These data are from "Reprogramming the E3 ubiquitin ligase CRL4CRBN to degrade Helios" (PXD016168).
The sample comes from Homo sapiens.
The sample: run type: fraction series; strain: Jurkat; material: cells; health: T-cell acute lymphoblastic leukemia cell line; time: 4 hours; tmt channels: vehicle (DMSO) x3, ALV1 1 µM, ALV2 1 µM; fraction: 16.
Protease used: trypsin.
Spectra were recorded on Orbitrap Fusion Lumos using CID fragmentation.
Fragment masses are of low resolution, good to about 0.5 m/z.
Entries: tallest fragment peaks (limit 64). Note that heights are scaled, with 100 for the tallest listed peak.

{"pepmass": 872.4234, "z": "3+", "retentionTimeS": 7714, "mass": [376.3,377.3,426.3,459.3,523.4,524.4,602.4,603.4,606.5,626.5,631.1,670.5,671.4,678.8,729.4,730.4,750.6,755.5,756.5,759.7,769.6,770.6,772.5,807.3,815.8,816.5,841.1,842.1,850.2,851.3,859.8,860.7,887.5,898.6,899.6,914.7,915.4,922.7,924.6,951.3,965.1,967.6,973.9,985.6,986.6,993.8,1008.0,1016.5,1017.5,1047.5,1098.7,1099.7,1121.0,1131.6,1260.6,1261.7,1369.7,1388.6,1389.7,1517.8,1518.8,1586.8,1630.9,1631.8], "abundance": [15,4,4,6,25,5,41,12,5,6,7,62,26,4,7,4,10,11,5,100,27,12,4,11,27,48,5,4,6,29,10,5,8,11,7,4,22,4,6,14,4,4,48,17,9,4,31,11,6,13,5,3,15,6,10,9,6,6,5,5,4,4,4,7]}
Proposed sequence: [+229.1629]-QQNESAEDEQELSEVFM[+15.9949]K[+229.1629]
Probability: 99%
Modified residues: a TMT 6/10/11-plex tag on the N-terminus, oxidation on M17 and a TMT 6/10/11-plex tag on K18
Calculated mass: 2614.2474 Da
From protein: DNA-directed RNA polymerase II subunit RPB4 (POLR2D, O15514)
Taxon: Homo sapiens
Order not shown by the fragments: Q1-E4
Assigned peaks:
y(1)	376.3
y(1) M+1	377.3
y(2)	523.4
y(2) M+1	524.4
b(9)^2+	631.1
y(3)	670.5
y(3) M+1	671.4
b(4)	729.4
b(4) M+1	730.4
b(11)-18^2+	750.6
b(11)^2+	759.7
y(4)	769.6
y(4) M+1	770.6
b(12)^2+	815.8
b(5)	816.5
b(13)^2+	859.8
b(6)	887.5
y(5)	898.6
y(5) M+1	899.6
y(6)-18	967.6
b(15)^2+	973.9
y(6)	985.6
y(6) M+1	986.6
b(7)	1016.5
b(7) M+1	1017.5
b(16)^2+	1047.5
y(7)	1098.7
y(7) M+1	1099.7
b(8)	1131.6
b(9)	1260.6
b(9) M+1	1261.7
b(10)	1388.6
b(10) M+1	1389.7
b(11)	1517.8
b(11) M+1	1518.8
b(12)	1630.9